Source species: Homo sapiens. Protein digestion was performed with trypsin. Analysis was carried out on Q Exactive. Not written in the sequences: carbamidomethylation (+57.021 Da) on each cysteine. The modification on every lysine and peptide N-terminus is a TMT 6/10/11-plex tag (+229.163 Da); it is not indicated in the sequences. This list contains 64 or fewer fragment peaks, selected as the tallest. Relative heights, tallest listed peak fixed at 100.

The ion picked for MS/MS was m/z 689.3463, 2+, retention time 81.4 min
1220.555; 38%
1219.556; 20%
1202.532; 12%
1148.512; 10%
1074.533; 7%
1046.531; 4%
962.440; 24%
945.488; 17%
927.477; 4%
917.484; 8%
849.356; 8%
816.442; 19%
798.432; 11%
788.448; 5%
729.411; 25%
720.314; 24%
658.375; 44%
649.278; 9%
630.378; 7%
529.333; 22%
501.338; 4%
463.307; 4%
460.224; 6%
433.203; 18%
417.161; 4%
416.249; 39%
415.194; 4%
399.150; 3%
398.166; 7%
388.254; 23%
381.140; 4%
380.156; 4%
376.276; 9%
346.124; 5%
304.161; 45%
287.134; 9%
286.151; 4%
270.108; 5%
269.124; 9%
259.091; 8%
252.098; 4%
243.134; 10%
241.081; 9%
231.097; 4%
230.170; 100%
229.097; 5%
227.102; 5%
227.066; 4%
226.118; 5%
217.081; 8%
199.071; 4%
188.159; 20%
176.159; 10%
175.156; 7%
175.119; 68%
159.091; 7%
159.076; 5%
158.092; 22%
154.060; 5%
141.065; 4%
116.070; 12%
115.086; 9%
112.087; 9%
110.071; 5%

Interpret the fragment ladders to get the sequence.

The precursor at m/z 689.3463, charge 2+, has a neutral mass of 1376.678 Da.

From the C-terminus, the y series, with water plus one proton (19.018) as its origin:
y1 175.119: +156.101 = R
y2 304.161: +129.042 = E
y3 433.203: +129.042 = E
y5 649.278: +216.075 = a gap, perhaps D + T, or E + S
y6 720.314: +71.036 = A
y7 849.356: +129.042 = E
y8 962.440: +113.084 = L/I
From the end of the y ladder to the whole peptide (MH+): 415.25 = W with the terminal +229.16

b ions in order from the N-terminus, measured from a proton (1.007):
b1 416.249: +415.242 = W with the terminal +229.16
b2 529.333: +113.084 = L/I
b3 658.375: +129.042 = E
b4 729.411: +71.036 = A
b5 816.442: +87.031 = S
b6 945.488: +129.046 = E
b7 1074.533: +129.045 = E
Step from the last b ion to MH+ less water: 285.14 = a gap, perhaps E + R, or V + W

The match is the peptide WLEASEEER. Its calculated mass is 1376.677 Da. These steps cannot tell L from I.

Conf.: high
What each peak is: imm. R-17 at 112.087, AS-18 internal at 141.065, y1-17 at 158.092, AS internal at 159.076, imm. W at 159.091, y1 at 175.119, SE-18 internal at 199.071, SE internal at 217.081, intact tag at 230.170, EE-28 internal at 231.097, EE-18 internal at 241.081, LE internal at 243.134, EE internal at 259.091, y2-18 at 286.151, y2-17 at 287.134, y2 at 304.161, SEE internal at 346.124, a1 at 388.254, y3-18 at 415.194, b1 at 416.249, EASE internal at 417.161, y3 at 433.203, a2 at 501.338, b2 at 529.333, a3 at 630.378, y5 at 649.278, b3 at 658.375, y6 at 720.314, b4 at 729.411, a5 at 788.448, b5-18 at 798.432, b5 at 816.442, y7 at 849.356, b6-18 at 927.477, b6 at 945.488, y8 at 962.440, a7 at 1046.531, b7 at 1074.533